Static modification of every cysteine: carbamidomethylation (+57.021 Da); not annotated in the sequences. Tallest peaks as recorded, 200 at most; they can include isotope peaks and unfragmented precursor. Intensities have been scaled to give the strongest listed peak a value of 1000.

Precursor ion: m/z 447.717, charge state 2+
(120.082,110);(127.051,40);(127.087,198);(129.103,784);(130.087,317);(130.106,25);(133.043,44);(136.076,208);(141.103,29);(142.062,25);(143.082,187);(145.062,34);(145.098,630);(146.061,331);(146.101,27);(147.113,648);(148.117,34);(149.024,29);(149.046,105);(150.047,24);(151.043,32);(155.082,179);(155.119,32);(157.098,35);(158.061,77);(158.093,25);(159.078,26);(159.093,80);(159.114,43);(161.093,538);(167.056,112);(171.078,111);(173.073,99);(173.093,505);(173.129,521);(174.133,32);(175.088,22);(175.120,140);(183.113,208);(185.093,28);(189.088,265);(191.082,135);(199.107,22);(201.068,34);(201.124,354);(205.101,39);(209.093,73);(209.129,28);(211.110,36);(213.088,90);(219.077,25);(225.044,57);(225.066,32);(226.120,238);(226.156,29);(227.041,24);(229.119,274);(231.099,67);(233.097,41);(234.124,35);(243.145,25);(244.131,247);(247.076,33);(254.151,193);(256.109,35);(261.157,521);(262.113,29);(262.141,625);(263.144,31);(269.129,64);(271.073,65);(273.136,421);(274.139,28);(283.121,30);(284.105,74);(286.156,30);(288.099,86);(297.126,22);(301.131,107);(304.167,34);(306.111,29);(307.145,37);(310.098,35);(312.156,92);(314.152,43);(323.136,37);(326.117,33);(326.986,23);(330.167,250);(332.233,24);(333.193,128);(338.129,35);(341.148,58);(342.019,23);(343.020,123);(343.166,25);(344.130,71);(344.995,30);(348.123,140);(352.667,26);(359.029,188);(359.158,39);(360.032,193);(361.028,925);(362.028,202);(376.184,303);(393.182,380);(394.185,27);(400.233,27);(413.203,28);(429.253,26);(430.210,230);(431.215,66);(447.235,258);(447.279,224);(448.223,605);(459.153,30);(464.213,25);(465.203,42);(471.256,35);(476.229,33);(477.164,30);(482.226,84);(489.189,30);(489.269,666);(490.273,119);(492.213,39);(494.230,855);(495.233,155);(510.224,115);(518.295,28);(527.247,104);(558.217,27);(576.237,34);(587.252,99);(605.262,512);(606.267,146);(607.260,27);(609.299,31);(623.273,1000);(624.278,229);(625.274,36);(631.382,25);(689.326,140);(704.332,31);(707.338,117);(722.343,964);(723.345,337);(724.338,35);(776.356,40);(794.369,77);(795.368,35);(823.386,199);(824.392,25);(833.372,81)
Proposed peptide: ATVETMDK (prob. 99%)
Formula: C36H63N9O15S; Matched intensity: 42%; Backbone bonds with an ion: 7 of 7; Precursor neutral mass: 893.419 Da
Assigned peaks: y1 = 147.11 | y2 = 262.14 | y3 = 393.18 | y4 = 494.23 | y5 = 623.27 | y6 = 722.34 | y7 = 823.39 | b2 = 173.09 | y1-H2O = 129.10 | y1-NH3 = 130.09 | y2-H2O = 244.13 | y5-H2O = 605.26 | y6-H2O = 704.33 | y6-H2O 2+ = 352.67 | b2-H2O = 155.08 | b3-H2O = 254.15 | a2 = 145.10 | internal TVE-H2O = 312.16 | internal TVE = 330.17 | internal TMD = 348.12 | internal TVET = 431.22 | internal ETMD = 477.16 | y1-H2O M+1 = 130.11 | a2 M+1 = 146.10 | y1 M+1 = 148.12 | y2 M+1 = 263.14 | y3 M+1 = 394.19 | y4 M+1 = 495.23 | y5-H2O M+1 = 606.27 | y5 M+1 = 624.28 | y6 M+1 = 723.35 | y7 M+1 = 824.39

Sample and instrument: The specimen is from Arabidopsis thaliana. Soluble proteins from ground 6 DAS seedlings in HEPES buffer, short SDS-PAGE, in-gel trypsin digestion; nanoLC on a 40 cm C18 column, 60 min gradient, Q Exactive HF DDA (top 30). Experimental condition: strain: Col-0; genotype: wild type; material: seedlings (cotyledons); treatment: none (no lincomycin); time: 6 days after sowing; extract: soluble protein fraction. The protease used was trypsin.